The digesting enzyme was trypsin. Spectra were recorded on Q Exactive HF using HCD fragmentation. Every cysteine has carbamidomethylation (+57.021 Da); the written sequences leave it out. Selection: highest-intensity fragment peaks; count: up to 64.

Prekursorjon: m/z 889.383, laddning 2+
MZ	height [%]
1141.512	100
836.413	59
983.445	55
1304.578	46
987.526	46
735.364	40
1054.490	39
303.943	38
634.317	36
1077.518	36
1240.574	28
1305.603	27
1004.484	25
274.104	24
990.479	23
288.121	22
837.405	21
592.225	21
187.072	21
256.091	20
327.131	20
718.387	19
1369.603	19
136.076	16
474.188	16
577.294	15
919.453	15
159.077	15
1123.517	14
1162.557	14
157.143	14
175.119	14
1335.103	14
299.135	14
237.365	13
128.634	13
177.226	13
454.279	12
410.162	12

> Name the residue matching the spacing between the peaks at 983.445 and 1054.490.
The spacing of 71.045 matches alanine (A), whose residue mass is 71.037.

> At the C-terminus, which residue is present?
Lysine (K)

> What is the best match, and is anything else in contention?
1. ADSAEYSAM(ox)TTGGQSSAK | 99%

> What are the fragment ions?
y6+: 577.29
y7+: 634.32
y8+: 735.36
y9+: 836.41
y10+: 983.45
y11+: 1054.49
y12+: 1141.51
y13+: 1304.58
b2+: 187.07
b3+: 274.10
b5+: 474.19
y10-CH4SO+: 919.45
y12-CH4SO+: 1077.52
y12-H2O+: 1123.52
b3-H2O+: 256.09
b4-H2O+: 327.13
a2+: 159.08
int(SAE): 288.12
Y immonium: 136.08

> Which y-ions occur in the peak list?
y6, y7, y8, y9, y10, y11, y12 and y13.

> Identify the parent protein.
Myosin-binding protein C, slow-type (Mybpc1, A0A571BEN1), residues 395 to 412.

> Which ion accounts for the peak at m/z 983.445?
Assignment for m/z 983.445: y10+, i.e. the last 10 residues (MTTGGQSSAK), charge 1+.

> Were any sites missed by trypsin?
The peptide contains none.